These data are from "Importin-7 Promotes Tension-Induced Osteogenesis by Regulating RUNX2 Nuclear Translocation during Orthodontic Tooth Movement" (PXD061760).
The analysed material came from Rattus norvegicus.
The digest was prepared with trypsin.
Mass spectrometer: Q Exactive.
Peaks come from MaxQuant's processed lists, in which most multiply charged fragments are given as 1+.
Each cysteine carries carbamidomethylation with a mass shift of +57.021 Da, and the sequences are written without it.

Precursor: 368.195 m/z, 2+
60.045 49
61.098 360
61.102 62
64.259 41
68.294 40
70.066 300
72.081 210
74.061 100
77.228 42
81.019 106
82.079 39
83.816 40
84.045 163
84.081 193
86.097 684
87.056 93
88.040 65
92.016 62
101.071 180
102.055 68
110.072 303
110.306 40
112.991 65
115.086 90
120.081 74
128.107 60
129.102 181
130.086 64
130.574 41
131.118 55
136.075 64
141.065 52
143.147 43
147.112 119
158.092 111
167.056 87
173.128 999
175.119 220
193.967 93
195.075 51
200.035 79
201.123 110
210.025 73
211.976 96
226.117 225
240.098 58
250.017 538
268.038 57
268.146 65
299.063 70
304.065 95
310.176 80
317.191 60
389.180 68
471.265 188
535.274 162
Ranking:
#1 SIAM(+15.99)AAR: moderate
Precursor neutral mass: 734.375 Da
Peak labels: 60.045 a1 | 86.097 immonium L/I | 158.092 y1-NH3 | 173.128 a2 | 175.119 y1 | 201.123 b2 | 317.191 y3 | 471.265 y5-CH4SO | 535.274 y5